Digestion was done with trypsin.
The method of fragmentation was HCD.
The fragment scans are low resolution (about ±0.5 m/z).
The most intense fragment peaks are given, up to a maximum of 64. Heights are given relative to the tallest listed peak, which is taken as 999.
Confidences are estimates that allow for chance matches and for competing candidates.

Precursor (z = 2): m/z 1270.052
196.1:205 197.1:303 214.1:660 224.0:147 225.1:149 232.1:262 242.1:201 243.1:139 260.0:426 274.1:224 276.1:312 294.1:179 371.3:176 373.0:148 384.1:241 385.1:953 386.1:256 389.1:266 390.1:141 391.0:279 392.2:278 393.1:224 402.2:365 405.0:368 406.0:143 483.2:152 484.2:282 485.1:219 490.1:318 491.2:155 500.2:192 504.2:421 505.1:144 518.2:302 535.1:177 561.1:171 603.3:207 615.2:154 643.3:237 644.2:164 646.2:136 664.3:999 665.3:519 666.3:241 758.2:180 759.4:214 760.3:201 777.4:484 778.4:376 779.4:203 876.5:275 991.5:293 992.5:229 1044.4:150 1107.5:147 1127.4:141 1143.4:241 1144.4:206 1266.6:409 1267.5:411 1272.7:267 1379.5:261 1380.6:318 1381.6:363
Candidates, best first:
#1 QIC[+57.0215]VC[+57.0215]DNGNVLC[+57.0215]DDVIC[+57.0215]DELK [very strong]
Mods: carbamidomethylation on C3, carbamidomethylation on C5, carbamidomethylation on C12 and carbamidomethylation on C17
Chemical formula: C101H167N29O39S4
Theoretical neutral mass: 2538.0859 Da
Share of listed intensity explained: 54%
Peptide ends: one end was not made by the enzyme
Peaks accounted for:
260.0,y2 +LK
389.1,y3 +E
504.2,y4 +D
664.3,y5 +C[+57.0215]
777.4,y6 +I
876.5,y7 +V
991.5,y8 +D
1266.6,y10 +C[+57.0215]D
1379.5,y11 +L
242.1,b2 +QI
402.2,b3 +C[+57.0215]
371.3,y3-H2O
646.2,y5-H2O
225.1,b2-NH3
384.1,b3-H2O
385.1,b3-NH3
483.2,b4-H2O
484.2,b4-NH3
643.3,b5-H2O
758.2,b6-H2O
1044.4,b9-NH3
1143.4,b10-NH3
214.1,a2
759.4,b6-NH3 or y6-H2O
386.1,b3-NH3 iso1
505.1,y4 iso1
665.3,y5 iso1
992.5,y8 iso1
1144.4,b10-NH3 iso1